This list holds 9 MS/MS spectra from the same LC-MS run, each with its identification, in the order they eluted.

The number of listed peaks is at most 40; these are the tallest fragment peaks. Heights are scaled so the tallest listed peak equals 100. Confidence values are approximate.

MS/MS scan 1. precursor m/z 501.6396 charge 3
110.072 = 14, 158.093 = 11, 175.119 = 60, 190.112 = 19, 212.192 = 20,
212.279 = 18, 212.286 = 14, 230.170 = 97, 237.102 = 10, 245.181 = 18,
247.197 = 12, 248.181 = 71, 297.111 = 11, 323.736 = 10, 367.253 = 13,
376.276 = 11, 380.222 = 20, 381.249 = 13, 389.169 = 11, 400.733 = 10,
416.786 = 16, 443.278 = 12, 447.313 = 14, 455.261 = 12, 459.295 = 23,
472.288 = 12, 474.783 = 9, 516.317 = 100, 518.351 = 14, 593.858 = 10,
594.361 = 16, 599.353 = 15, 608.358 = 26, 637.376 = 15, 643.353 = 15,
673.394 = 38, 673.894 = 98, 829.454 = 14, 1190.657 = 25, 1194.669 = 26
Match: [TMT6plex]-SK[TMT6plex]SVGNPSIR
How sure: firm
Chemical formula: C59[13C]8H117N17[15N]2O19
Theoretical neutral mass: 1501.8982 Da
Intensity explained: 42%
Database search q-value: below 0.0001
Marked peaks: y1 175.119, y4 472.288, y6 643.353, y8 829.454, y9²⁺ 593.858, b3²⁺ 381.249, b5²⁺ 459.295, b6²⁺ 516.317, b8²⁺ 608.358, y1-NH3 158.093, y4-NH3 455.261, b8-H2O²⁺ 599.353, whole tag 230.170

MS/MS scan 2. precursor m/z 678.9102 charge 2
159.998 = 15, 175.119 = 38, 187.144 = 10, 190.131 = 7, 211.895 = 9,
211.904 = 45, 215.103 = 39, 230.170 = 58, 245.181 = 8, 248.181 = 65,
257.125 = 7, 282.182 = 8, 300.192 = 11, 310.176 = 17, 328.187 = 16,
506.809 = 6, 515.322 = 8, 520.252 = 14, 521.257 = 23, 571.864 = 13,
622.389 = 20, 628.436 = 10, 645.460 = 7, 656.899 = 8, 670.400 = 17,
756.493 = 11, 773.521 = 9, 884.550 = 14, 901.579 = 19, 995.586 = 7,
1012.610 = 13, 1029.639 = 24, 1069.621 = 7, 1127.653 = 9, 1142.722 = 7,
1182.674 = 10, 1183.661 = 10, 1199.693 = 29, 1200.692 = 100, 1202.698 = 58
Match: [Acetyl]-ATLQQQK[TMT6plex]IR
How sure: firm
Chemical formula: C56[13C]4H106N17[15N]O17
Theoretical neutral mass: 1355.8088 Da
Intensity explained: 45%
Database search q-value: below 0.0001
Marked peaks: y1 175.119, y3 645.460, y4 773.521, y5 901.579, y6 1029.639, y6²⁺ 515.322, y7 1142.722, y7²⁺ 571.864, y8²⁺ 622.389, b2 215.103, b3 328.187, b7 1069.621, y3-NH3 628.436, y4-NH3 756.493, y5-NH3 884.550, y6-NH3 1012.610, y6-NH3²⁺ 506.809, b3-H2O 310.176, a3 300.192, p-NH3²⁺ 670.400, whole tag 230.170

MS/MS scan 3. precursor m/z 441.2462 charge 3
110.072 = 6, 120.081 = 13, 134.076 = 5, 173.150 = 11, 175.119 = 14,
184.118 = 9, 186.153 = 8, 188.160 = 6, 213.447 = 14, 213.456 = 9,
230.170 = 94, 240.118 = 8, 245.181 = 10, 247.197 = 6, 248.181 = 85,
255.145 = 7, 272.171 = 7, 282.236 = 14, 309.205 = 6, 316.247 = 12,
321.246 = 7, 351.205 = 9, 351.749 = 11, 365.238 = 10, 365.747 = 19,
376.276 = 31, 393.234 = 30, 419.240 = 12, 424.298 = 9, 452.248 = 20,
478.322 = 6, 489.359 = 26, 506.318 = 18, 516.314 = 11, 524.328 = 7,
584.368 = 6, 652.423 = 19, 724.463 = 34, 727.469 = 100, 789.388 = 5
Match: [TMT6plex]-FRPASDFPR
How sure: good
Chemical formula: C58[13C]4H93N16[15N]O15
Theoretical neutral mass: 1320.7142 Da
Intensity explained: 25%
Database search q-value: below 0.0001
Marked peaks: y1 175.119, y2 272.171, y3 419.240, y7 789.388, b6²⁺ 452.248, y2-NH3 255.145, b2-NH3 516.314, immonium F 120.081, whole tag 230.170

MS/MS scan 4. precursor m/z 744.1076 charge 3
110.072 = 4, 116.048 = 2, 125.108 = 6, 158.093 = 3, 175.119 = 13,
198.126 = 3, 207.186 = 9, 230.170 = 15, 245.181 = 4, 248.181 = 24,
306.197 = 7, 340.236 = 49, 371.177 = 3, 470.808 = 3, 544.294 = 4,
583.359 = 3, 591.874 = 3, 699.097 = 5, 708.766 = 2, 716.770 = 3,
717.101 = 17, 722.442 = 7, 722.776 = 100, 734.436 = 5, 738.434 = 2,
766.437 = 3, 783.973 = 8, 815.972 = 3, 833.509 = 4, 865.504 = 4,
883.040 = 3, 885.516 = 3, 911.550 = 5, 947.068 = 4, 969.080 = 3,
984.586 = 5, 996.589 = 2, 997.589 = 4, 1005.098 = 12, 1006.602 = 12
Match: [TMT6plex]-K[TMT6plex]M[Oxidation]NRLEVGEVVVGAVR
How sure: good
Chemical formula: C91[13C]8H174N26[15N]2O27S
Theoretical neutral mass: 2229.3033 Da
Intensity explained: 42%
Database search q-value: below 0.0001
Marked peaks: y1 175.119, y9 885.516, y10 984.586, b9²⁺ 766.437, b10²⁺ 815.972, b11²⁺ 865.504, y1-NH3 158.093, y6-NH3 583.359, p-CH4SO³⁺ 722.776, p-NH3³⁺ 738.434, whole tag 230.170

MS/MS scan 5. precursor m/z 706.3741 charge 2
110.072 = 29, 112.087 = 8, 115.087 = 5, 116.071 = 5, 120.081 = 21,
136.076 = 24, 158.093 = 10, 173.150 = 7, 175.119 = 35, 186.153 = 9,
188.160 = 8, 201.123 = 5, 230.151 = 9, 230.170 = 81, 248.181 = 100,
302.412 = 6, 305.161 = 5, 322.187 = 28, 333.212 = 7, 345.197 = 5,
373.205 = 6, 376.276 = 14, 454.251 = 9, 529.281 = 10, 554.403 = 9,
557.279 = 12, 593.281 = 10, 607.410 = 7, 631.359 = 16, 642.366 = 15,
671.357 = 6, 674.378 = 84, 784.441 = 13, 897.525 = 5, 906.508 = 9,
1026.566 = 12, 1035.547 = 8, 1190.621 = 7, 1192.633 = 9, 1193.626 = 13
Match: [TMT6plex]-M[Oxidation]EAGTLIEFR
How sure: good
Chemical formula: C59[13C]4H103N14[15N]O19S
Theoretical neutral mass: 1410.7380 Da
Intensity explained: 48%
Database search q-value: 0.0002
Marked peaks: y1 175.119, y2 322.187, y8 906.508, y9 1035.547, y1-NH3 158.093, y2-NH3 305.161, b5-CH4SO 671.357, b6-CH4SO 784.441, b7-CH4SO 897.525, b8-CH4SO 1026.566, p-CH4SO²⁺ 674.378, immonium R-NH3 112.087, immonium F 120.081, whole tag 230.170

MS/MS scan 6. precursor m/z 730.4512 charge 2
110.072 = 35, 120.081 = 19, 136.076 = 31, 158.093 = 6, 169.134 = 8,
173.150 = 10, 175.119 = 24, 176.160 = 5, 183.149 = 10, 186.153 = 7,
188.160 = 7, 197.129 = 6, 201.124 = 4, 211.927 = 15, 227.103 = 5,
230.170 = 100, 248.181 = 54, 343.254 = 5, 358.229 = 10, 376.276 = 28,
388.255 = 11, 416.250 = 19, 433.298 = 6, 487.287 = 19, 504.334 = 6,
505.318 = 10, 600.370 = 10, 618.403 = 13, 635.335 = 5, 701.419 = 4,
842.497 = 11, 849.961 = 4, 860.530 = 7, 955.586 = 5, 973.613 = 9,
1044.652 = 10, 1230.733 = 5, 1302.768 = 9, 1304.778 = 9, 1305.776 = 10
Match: [TMT6plex]-WALEILEK[TMT6plex]
How sure: firm
Chemical formula: C64[13C]8H116N12[15N]2O17
Theoretical neutral mass: 1458.8852 Da
Intensity explained: 44%
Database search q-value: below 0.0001
Marked peaks: y1 376.276, y2 505.318, y3 618.403, y5 860.530, y6 973.613, y7 1044.652, b1 416.250, b2 487.287, b3 600.370, b5 842.497, b6 955.586, a1 388.255, whole tag 230.170

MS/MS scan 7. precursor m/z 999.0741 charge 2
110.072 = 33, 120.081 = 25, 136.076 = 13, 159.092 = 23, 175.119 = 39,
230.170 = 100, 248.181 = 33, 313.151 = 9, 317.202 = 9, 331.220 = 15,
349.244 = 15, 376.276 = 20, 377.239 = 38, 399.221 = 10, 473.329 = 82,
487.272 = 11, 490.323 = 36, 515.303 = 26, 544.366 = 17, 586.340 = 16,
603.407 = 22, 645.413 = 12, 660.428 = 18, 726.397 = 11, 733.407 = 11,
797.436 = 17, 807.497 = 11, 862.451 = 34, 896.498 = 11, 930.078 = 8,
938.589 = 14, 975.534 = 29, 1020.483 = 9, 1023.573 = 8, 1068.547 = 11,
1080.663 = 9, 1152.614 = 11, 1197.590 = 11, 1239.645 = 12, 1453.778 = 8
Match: [TMT6plex]-FLLGFSEESLTAPK[TMT6plex]
How sure: firm
Chemical formula: C88[13C]8H151N17[15N]2O26
Theoretical neutral mass: 1996.1287 Da
Intensity explained: 51%
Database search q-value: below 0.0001
Marked peaks: y1 376.276, y2 473.329, y3 544.366, y4 645.413, b1 377.239, b2 490.323, b3 603.407, b4 660.428, b5 807.497, b7 1023.573, b8 1152.614, b9 1239.645, b11 1453.778, a1 349.244, immonium F 120.081, whole tag 230.170
Probable second peptide in the scan: [TMT6plex]-EQVFELPTGGAAVMHEGDNLLYFAR, 3+, precursor 998.50. Ions: y1 175.119, b2 487.272, b3 586.340, b4 733.407, b5 862.451, y7 896.498, b6 975.534, y9 1068.547, y10 1197.590

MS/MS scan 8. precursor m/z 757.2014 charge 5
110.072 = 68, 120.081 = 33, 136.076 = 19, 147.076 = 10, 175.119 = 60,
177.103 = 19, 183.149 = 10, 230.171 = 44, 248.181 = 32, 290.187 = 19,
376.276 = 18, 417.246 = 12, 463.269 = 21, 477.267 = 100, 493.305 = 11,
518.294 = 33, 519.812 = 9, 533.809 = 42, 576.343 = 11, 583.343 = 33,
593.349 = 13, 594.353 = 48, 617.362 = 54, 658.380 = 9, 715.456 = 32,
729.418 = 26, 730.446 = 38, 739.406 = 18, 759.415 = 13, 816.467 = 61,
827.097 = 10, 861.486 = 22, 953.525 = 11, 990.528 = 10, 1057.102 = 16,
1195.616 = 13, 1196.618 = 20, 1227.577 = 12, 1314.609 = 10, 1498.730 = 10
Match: [TMT6plex]-TVATVDHIVPTENQARPFADSLAEEMIVTLER
How sure: good
Chemical formula: C162[13C]4H270N43[15N]O54S
Theoretical neutral mass: 3780.9559 Da
Intensity explained: 62%
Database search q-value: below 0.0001
Marked peaks: y1 175.119, y3 417.246, y4 518.294, y5 617.362, y6 730.446, y7 861.486, y8 990.528, b6 816.467, b7 953.525, b7²⁺ 477.267, b8²⁺ 533.809, b9²⁺ 583.343, b20²⁺ 1196.618, b21³⁺ 827.097, immonium H 110.072, immonium F 120.081, whole tag 230.171

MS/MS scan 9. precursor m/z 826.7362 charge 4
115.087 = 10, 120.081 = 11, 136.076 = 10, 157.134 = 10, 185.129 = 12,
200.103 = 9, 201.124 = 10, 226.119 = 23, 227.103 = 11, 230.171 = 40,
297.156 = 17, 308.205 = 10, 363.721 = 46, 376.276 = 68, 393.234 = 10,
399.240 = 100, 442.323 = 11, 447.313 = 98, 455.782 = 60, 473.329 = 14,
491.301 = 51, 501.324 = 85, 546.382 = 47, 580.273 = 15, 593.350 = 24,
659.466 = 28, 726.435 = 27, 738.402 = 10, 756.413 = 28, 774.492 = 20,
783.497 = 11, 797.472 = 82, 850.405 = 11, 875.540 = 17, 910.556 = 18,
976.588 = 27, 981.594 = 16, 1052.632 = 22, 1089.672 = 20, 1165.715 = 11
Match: [TMT6plex]-TGIPQAIAALSPEGGPAAAQAILTTDLVAK[TMT6plex]
How sure: good
Chemical formula: C142[13C]8H253N35[15N]2O45
Theoretical neutral mass: 3302.8855 Da
Intensity explained: 64%
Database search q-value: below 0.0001
Marked peaks: y1 376.276, y2 447.313, y3 546.382, y4 659.466, y5 774.492, y6 875.540, y7 976.588, y8 1089.672, b3 501.324, b5 726.435, b6 797.472, b7 910.556, b8 981.594, b9 1052.632, b10 1165.715, a3 473.329, internal-AI-CO 157.134, internal-AI 185.129, internal-QA 200.103, internal-LS 201.124, internal-PQ 226.119, internal-PE 227.103, internal-PQA 297.156, whole tag 230.171

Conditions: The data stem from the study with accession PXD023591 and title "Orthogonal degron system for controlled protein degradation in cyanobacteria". Source organism: Synechococcus elongatus PCC 7942 = FACHB-805. Experimental condition: strain: PCC 7942; method: TMT labelling, nanoLC-MS/MS Q Exactive HF-X, HCD DDA; mixed conditions: uninduced, 2 h induced, 4 h induced degron system (3 replicates each). The protein sample was treated with trypsin for digestion.